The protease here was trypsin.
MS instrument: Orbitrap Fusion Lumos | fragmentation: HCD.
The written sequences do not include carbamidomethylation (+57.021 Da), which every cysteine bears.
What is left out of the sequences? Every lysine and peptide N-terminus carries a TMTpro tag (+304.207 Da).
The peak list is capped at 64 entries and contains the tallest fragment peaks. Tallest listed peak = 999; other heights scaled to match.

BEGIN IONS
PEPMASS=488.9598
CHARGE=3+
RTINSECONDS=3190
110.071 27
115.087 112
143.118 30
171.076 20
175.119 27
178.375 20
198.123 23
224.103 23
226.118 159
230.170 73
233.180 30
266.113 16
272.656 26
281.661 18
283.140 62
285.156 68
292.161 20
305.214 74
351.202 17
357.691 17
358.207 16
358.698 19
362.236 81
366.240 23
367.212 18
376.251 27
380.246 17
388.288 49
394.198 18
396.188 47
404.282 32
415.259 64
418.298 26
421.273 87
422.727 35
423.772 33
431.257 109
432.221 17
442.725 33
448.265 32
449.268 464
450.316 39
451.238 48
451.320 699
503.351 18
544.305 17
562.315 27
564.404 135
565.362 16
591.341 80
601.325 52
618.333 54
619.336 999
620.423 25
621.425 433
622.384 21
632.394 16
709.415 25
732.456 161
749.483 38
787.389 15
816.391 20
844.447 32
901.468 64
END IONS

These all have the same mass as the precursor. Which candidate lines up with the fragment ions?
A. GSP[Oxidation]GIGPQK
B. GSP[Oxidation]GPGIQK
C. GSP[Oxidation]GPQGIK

C.

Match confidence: 0.90
Assignments: 171.076 [int(P[Oxidation]G)] | 198.123 [int(PQ-CO)] | 226.118 [int(PQ)] | 283.140 [int(GPQ)] | 305.214 [cleaved tag] | 362.236 [b1] | 396.188 [int(P[Oxidation]GPQ)] | 415.259 [y5-NH3^2] | 421.273 [a2] | 423.772 [y5^2] | 431.257 [b2-H2O] | 449.268 [b2] | 451.320 [y1] | 544.305 [b3-H2O] | 562.315 [b3] | 564.404 [y2] | 591.341 [a4] | 601.325 [b4-H2O] | 619.336 [b4] | 621.425 [y3] | 732.456 [y4-NH3] | 749.483 [y4] | 844.447 [b6] | 901.468 [b7]